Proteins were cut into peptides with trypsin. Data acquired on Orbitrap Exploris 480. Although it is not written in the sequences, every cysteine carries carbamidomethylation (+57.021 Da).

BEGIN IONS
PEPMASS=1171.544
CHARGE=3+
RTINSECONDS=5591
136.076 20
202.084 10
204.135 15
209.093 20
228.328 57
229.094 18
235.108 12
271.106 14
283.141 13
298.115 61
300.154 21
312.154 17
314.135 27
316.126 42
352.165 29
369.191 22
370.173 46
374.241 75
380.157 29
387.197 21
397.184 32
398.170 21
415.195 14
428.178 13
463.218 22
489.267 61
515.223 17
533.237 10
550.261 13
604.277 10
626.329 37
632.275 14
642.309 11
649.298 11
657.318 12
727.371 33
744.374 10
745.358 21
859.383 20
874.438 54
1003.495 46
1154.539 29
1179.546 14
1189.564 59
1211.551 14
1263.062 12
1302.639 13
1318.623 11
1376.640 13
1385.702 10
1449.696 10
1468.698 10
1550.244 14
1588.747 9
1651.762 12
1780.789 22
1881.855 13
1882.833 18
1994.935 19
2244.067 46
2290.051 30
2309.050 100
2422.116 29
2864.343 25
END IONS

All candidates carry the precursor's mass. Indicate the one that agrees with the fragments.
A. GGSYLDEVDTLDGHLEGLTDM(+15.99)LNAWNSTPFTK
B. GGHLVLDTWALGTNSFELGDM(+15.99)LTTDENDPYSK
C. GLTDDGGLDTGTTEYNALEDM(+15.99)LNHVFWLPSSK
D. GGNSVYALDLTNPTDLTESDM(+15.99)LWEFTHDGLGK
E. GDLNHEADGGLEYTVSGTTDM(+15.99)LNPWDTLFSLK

Option D, GGNSVYALDLTNPTDLTESDM(+15.99)LWEFTHDGLGK. How many b and y ions match? 1 for A, 0 for B, 1 for C, 23 for D and 1 for E.

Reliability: very high, 99%
Peak annotations:
204.14: y2
374.24: y4
489.27: y5
626.33: y6
727.37: y7
874.44: y8
1003.50: y9
1189.56: y10
1449.70: y12
1651.76: y14
1780.79: y15
1881.86: y16
1994.94: y17
1154.54: y20++
2422.12: y21
1211.55: y21++
1318.62: y23++
2864.34: y25
229.09: b3
316.13: b4
415.20: b5
649.30: b7
1302.64: b13
2244.07: y20-CH4SO
2290.05: y20-H2O
1179.55: y21-CH4SO++
298.12: b4-H2O
397.18: b5-H2O
398.17: b5-NH3
632.28: b7-NH3
744.37: b8-H2O
745.36: b8-NH3
859.38: b9-H2O
387.20: a5
202.08: internal NS
235.11: internal YA
300.15: internal ALD
314.14: internal PTD
428.18: internal NPTD
463.22: internal YALD
136.08: imm Y